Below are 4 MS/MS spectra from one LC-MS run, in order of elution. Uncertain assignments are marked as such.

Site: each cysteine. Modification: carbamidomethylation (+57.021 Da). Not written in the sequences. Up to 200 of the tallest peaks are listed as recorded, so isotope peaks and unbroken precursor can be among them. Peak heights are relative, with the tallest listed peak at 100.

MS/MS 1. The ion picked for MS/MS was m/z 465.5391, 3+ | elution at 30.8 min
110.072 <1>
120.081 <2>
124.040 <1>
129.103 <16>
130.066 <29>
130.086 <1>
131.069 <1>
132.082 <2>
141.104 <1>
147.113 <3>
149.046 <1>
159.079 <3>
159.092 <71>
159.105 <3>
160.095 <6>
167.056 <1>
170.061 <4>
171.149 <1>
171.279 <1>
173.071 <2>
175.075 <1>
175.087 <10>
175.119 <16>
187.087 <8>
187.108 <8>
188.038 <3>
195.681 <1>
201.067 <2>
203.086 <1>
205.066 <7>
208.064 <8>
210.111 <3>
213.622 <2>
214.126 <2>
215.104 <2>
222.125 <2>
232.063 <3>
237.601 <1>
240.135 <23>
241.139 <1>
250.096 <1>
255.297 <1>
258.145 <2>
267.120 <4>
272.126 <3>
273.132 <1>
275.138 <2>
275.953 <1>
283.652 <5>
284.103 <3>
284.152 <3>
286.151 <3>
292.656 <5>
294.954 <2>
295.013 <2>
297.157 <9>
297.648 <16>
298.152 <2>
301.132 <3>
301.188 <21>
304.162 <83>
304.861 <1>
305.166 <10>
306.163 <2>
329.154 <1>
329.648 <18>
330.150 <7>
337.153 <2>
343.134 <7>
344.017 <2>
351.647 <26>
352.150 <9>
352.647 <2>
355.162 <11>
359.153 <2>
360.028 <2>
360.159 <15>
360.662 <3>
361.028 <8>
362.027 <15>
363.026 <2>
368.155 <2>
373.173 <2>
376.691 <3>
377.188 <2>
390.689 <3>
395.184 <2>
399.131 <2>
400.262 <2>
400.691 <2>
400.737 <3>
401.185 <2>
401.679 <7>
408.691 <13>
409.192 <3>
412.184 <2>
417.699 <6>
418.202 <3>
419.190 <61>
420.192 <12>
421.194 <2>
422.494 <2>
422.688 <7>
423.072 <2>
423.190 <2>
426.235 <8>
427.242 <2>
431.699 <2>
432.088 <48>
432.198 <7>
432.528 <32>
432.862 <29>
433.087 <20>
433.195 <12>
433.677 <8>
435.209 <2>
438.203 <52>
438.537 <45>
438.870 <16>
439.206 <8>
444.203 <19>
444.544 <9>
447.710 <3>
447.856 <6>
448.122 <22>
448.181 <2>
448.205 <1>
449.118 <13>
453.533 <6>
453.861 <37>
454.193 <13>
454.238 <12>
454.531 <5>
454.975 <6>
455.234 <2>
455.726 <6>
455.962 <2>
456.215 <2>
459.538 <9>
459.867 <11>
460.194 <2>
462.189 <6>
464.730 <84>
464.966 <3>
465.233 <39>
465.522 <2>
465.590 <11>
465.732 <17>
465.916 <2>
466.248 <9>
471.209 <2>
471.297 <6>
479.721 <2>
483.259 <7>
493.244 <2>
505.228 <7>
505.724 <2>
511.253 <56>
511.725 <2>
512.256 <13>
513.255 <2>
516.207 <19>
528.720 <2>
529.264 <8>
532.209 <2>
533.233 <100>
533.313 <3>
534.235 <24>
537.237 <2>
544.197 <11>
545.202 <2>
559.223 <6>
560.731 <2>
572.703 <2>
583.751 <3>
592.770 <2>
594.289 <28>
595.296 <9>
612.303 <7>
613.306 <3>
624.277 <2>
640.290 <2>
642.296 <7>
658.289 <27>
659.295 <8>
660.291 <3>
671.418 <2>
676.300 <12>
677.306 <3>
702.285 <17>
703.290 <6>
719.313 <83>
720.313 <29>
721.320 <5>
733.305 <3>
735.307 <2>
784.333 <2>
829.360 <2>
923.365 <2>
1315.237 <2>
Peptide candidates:
1) EKDVGM[Oxidation]WNDER (99%)
Matched intensity: 47%
From protein: E-selectin (SELE, P16581)
Protein's organism: Homo sapiens
Measured neutral mass: 1393.595 Da
Stretches of unproven order: E1-K2
Annotated peaks: 175.12 [y1], 304.16 [y2], 419.19 [y3], 533.23 [y4], 267.12 [y4^2], 719.31 [y5], 360.16 [y5^2], 433.68 [y6^2], 923.37 [y7], 462.19 [y7^2], 511.73 [y8^2], 258.15 [b2], 373.17 [b3], 187.09 [b3^2], 529.26 [b5], 676.30 [b6], 286.15 [y2-H2O], 516.21 [y4-NH3], 702.29 [y5-NH3], 351.65 [y5-NH3^2], 401.68 [y6-CH4SO^2], 479.72 [y8-CH4SO^2], 624.28 [y10-H2O^2], 240.14 [b2-H2O], 355.16 [b3-H2O], 511.25 [b5-H2O], 612.30 [b6-CH4SO], 658.29 [b6-H2O], 329.65 [b6-H2O^2], 422.69 [b7-H2O^2], 459.54 [p-H2O^3], 459.87 [p-NH3^3], 187.11 [internal-DV-CO], 205.07 [internal-GM[Oxidation]], 215.10 [internal-DV], 272.13 [internal-DVG], 301.13 [internal-WN], 545.20 [internal-WNDE], 159.09 [Imm-W], 160.10 [Imm-W isotope], 241.14 [b2-H2O isotope], 273.13 [internal-DVG isotope], 305.17 [y2 isotope], 330.15 [b6-H2O^2 isotope], 352.15 [y5-NH3^2 isotope], 360.66 [y5^2 isotope], 420.19 [y3 isotope], 421.19 [y3 2nd isotope], 423.19 [b7-H2O^2 isotope], 512.26 [b5-H2O isotope], 513.26 [b5-H2O 2nd isotope], 534.24 [y4 isotope], 613.31 [b6-CH4SO isotope], 659.30 [b6-H2O isotope], 677.31 [b6 isotope], 703.29 [y5-NH3 isotope], 720.31 [y5 isotope], 721.32 [y5 2nd isotope]

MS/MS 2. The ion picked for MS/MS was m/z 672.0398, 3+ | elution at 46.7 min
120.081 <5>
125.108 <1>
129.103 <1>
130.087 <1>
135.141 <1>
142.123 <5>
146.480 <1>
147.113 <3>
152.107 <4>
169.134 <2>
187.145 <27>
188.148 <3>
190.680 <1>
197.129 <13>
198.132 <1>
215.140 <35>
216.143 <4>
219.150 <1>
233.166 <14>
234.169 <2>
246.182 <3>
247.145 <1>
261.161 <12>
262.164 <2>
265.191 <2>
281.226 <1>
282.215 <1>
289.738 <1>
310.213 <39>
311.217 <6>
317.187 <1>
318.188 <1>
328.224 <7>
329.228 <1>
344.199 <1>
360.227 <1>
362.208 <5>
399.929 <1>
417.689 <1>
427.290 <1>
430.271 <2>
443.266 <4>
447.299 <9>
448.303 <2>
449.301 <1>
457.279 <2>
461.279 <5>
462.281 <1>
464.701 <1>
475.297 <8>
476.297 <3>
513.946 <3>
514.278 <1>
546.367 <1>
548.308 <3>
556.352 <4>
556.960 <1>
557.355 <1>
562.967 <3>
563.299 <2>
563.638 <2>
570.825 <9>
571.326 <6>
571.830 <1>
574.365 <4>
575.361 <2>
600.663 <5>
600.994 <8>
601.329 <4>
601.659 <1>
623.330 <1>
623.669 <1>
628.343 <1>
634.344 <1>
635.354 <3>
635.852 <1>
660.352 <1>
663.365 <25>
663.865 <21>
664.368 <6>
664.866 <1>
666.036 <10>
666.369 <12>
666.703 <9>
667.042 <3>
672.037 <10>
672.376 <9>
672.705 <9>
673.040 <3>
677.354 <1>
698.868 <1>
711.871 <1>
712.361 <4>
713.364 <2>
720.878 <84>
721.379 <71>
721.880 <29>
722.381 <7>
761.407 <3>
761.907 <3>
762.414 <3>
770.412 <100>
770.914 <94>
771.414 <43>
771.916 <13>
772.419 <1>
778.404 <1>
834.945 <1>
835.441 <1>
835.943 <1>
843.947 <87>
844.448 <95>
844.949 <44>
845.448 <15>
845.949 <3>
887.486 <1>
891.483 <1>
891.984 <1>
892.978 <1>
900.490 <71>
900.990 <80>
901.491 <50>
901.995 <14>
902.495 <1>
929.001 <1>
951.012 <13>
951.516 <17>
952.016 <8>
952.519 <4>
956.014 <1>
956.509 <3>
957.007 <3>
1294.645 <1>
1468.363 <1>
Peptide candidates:
1) LTLFVN[Deamidated]GQPRPLESSQVK (98%)
Matched intensity: 96%
From protein: Protein TFG (TFG, Q92734)
Protein's organism: Homo sapiens
Measured neutral mass: 2013.098 Da
Stretches of unproven order: G7-Q8, P9-R10, P11-L12, S14-Q16
Annotated peaks: 147.11 [y1], 246.18 [y2], 548.31 [y5], 677.35 [y6], 887.49 [y8], 570.83 [y10^2], 663.37 [y12^2], 720.88 [y13^2], 770.41 [y14^2], 843.95 [y15^2], 562.97 [y15^3], 900.49 [y16^2], 600.66 [y16^3], 951.01 [y17^2], 634.34 [y17^3], 215.14 [b2], 328.22 [b3], 475.30 [b4], 574.37 [b5], 129.10 [y1-H2O], 130.09 [y1-NH3], 443.27 [y4-H2O], 711.87 [y13-H2O^2], 712.36 [y13-NH3^2], 761.41 [y14-H2O^2], 834.95 [y15-H2O^2], 835.44 [y15-NH3^2], 891.48 [y16-H2O^2], 197.13 [b2-H2O], 310.21 [b3-H2O], 457.28 [b4-H2O], 556.35 [b5-H2O], 187.15 [a2], 447.30 [a4], 546.37 [a5], 666.04 [p-H2O^3], 672.04 [p^3], 219.15 [internal-FV-CO], 233.17 [internal-LF-CO], 247.15 [internal-FV], 261.16 [internal-LF], 344.20 [internal-TLF-H2O], 360.23 [internal-LFV], 362.21 [internal-TLF], 461.28 [internal-TLFV], 120.08 [Imm-F], 188.15 [a2 isotope], 198.13 [b2-H2O isotope], 216.14 [b2 isotope], 234.17 [internal-LF-CO isotope], 262.16 [internal-LF isotope], 311.22 [b3-H2O isotope], 329.23 [b3 isotope], 448.30 [a4 isotope], 462.28 [internal-TLFV isotope], 476.30 [b4 isotope], 557.36 [b5-H2O isotope], 563.30 [y15^3 isotope], 563.64 [y15^3 2nd isotope], 571.33 [y10^2 isotope], 571.83 [y10^2 2nd isotope], 600.99 [y16^3 isotope], 601.33 [y16^3 2nd isotope], 601.66 [y16^3 3rd isotope], 663.87 [y12^2 isotope], 664.37 [y12^2 2nd isotope], 664.87 [y12^2 3rd isotope], 666.37 [p-H2O^3 isotope], 666.70 [p-H2O^3 2nd isotope], 667.04 [p-H2O^3 3rd isotope], 672.38 [p^3 isotope], 672.71 [p^3 2nd isotope], 673.04 [p^3 3rd isotope], 721.38 [y13^2 isotope], 721.88 [y13^2 2nd isotope], 722.38 [y13^2 3rd isotope], 761.91 [y14-H2O^2 isotope], 762.41 [y14-H2O^2 2nd isotope], 770.91 [y14^2 isotope], 771.41 [y14^2 2nd isotope], 771.92 [y14^2 3rd isotope], 835.94 [y15-NH3^2 isotope], 844.45 [y15^2 isotope], 844.95 [y15^2 2nd isotope], 845.45 [y15^2 3rd isotope], 891.98 [y16-H2O^2 isotope], 900.99 [y16^2 isotope], 901.49 [y16^2 2nd isotope], 902.00 [y16^2 3rd isotope], 951.52 [y17^2 isotope], 952.02 [y17^2 2nd isotope], 952.52 [y17^2 3rd isotope]

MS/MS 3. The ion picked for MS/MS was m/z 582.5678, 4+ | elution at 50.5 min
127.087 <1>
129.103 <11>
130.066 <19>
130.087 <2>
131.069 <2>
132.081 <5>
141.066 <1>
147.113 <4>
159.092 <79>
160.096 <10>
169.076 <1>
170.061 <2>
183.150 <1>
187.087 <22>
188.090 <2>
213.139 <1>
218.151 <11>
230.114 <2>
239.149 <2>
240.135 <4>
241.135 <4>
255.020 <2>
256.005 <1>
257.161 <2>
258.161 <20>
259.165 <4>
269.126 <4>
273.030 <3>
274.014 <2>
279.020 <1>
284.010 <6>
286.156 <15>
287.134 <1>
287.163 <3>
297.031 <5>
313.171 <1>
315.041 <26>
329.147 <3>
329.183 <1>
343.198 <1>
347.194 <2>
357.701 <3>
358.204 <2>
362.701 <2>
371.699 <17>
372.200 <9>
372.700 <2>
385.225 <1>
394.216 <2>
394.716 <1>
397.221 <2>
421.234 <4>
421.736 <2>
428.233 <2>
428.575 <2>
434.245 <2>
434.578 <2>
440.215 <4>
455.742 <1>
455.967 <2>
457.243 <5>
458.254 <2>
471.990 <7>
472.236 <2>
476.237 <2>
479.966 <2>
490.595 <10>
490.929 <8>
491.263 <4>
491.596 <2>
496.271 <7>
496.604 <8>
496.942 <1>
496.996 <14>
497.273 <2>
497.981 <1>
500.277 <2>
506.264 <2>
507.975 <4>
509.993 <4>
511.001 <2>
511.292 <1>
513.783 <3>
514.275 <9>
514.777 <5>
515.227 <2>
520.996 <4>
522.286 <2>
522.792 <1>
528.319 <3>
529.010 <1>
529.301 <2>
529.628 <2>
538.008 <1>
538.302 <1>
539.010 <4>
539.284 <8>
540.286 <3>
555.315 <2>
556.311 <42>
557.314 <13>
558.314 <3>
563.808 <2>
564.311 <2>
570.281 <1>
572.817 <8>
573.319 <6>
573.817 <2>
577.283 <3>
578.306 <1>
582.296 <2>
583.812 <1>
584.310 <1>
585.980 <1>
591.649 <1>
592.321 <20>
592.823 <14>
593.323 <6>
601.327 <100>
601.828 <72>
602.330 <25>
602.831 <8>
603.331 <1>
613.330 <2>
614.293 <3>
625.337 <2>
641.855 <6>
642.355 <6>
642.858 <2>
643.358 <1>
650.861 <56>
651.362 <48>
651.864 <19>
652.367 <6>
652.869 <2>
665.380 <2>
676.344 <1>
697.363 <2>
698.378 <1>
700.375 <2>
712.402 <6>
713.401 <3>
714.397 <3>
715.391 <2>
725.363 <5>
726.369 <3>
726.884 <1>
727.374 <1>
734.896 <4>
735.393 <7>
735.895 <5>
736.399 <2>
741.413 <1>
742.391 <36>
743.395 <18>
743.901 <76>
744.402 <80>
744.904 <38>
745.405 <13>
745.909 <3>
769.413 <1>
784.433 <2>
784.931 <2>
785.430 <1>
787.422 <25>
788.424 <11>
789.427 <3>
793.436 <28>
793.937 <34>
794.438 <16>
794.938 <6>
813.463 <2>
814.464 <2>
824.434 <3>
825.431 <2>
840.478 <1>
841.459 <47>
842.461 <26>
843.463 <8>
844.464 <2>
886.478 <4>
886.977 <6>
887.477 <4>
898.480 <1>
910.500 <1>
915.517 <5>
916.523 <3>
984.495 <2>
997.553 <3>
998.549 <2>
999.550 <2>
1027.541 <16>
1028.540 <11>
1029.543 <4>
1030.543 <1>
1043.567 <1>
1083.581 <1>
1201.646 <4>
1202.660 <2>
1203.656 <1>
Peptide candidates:
1) KVN[Deamidated]NVWVWVGTQKPLTEEAK (65%)
2) KVNN[Deamidated]VWVWVGTQKPLTEEAK (35%)
Positional isomers that this scan does not fully resolve.
From protein: E-selectin (SELE, P16581)
Protein's organism: Homo sapiens
Measured neutral mass: 2326.242 Da
Annotated peaks for the first candidate: 147.11 [y1], 218.15 [y2], 347.19 [y3], 476.24 [y4], 577.28 [y5], 787.42 [y7], 394.22 [y7^2], 915.52 [y8], 1043.57 [y9], 572.82 [y10^2], 1201.65 [y11], 601.33 [y11^2], 650.86 [y12^2], 434.25 [y12^3], 743.90 [y13^2], 496.27 [y13^3], 793.44 [y14^2], 886.48 [y15^2], 343.20 [b3], 457.24 [b4], 556.31 [b5], 742.39 [b6], 371.70 [b6^2], 841.46 [b7], 421.23 [b7^2], 1027.54 [b8], 514.28 [b8^2], 563.81 [b9^2], 592.32 [b10^2], 129.10 [y1-H2O], 130.09 [y1-NH3], 329.18 [y3-H2O], 769.41 [y7-H2O], 513.78 [y9-NH3^2], 641.86 [y12-H2O^2], 734.90 [y13-H2O^2], 735.39 [y13-NH3^2], 784.43 [y14-H2O^2], 440.22 [b4-NH3], 538.30 [b5-H2O], 539.28 [b5-NH3], 725.36 [b6-NH3], 824.43 [b7-NH3], 528.32 [a5], 714.40 [a6], 813.46 [a7], 999.55 [a8], 578.31 [p-NH3^4], 230.11 [internal-TQ], 257.16 [internal-QK], 258.16 [internal-VW-CO], 269.13 [internal-GTQ-H2O], 286.16 [internal-VW], 287.13 [internal-GTQ], 329.15 [internal-VN[Deamidated]N], 385.23 [internal-VWV], 472.24 [internal-WVW], 515.23 [internal-N[Deamidated]NVW], 570.28 [internal-PLTEE], 159.09 [Imm-W], 160.10 [Imm-W isotope], 259.17 [internal-VW-CO isotope], 372.20 [b6^2 isotope], 372.70 [b6^2 2nd isotope], 394.72 [y7^2 isotope], 421.74 [b7^2 isotope], 434.58 [y12^3 isotope], 496.60 [y13^3 isotope], 496.94 [y13^3 2nd isotope], 497.27 [y13^3 3rd isotope], 514.78 [b8^2 isotope], 540.29 [b5-NH3 isotope], 557.31 [b5 isotope], 558.31 [b5 2nd isotope], 564.31 [b9^2 isotope], 573.32 [y10^2 isotope], 573.82 [y10^2 2nd isotope], 592.82 [b10^2 isotope], 593.32 [b10^2 2nd isotope], 601.83 [y11^2 isotope], 602.33 [y11^2 2nd isotope], 602.83 [y11^2 3rd isotope], 642.36 [y12-H2O^2 isotope], 642.86 [y12-H2O^2 2nd isotope], 643.36 [y12-H2O^2 3rd isotope], 651.36 [y12^2 isotope], 651.86 [y12^2 2nd isotope], 652.37 [y12^2 3rd isotope], 726.37 [b6-NH3 isotope], 727.37 [b6-NH3 2nd isotope], 735.90 [y13-NH3^2 isotope], 736.40 [y13-NH3^2 2nd isotope], 743.40 [b6 isotope], 744.40 [y13^2 isotope], 744.90 [y13^2 2nd isotope], 745.41 [y13^2 3rd isotope], 784.93 [y14-H2O^2 isotope], 785.43 [y14-H2O^2 2nd isotope], 788.42 [y7 isotope], 789.43 [y7 2nd isotope], 793.94 [y14^2 isotope], 794.44 [y14^2 2nd isotope], 794.94 [y14^2 3rd isotope], 814.46 [a7 isotope], 825.43 [b7-NH3 isotope], 842.46 [b7 isotope], 843.46 [b7 2nd isotope], 844.46 [b7 3rd isotope], 886.98 [y15^2 isotope], 887.48 [y15^2 2nd isotope], 916.52 [y8 isotope], 1028.54 [b8 isotope], 1029.54 [b8 2nd isotope], 1030.54 [b8 3rd isotope], 1202.66 [y11 isotope], 1203.66 [y11 2nd isotope]

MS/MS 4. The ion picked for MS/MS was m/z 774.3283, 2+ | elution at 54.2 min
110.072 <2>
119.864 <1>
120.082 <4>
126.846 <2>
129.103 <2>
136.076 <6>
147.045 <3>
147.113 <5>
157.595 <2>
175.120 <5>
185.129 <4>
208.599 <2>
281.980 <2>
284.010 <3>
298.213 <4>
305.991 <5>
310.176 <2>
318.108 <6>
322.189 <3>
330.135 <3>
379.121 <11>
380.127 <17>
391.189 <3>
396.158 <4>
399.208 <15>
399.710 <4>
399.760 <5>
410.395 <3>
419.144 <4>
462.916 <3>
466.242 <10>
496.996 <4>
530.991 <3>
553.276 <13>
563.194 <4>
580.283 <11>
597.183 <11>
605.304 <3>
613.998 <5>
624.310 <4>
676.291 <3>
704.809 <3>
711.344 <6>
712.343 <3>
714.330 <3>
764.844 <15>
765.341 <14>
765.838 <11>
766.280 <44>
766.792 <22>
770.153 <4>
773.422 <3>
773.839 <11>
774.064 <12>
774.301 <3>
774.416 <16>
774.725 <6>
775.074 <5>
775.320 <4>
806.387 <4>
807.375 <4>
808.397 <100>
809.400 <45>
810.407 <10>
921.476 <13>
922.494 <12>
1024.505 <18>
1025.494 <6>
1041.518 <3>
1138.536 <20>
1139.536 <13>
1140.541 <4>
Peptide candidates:
1) GYMN[Deamidated]CLPSASGSFR (85%)
2) GYMNCLPSASGSFR with an M+1 precursor (5%)
The extra dalton could be deamidation or an isotope peak.
Matched intensity: 34%
From protein: E-selectin (SELE, P16581)
Protein's organism: Homo sapiens
Measured neutral mass: 1546.642 Da
Stretches of unproven order: G1-C5, G11-S12
Annotated peaks for the first candidate: 175.12 [y1], 322.19 [y2], 466.24 [y4], 553.28 [y5], 624.31 [y6], 711.34 [y7], 808.40 [y8], 921.48 [y9], 120.08 [Imm-F], 136.08 [Imm-Y], 712.34 [y7 isotope], 809.40 [y8 isotope], 810.41 [y8 2nd isotope]

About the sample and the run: Origin (species): Homo sapiens. Peptides were generated by digestion with trypsin. Method used for fragmentation: HCD.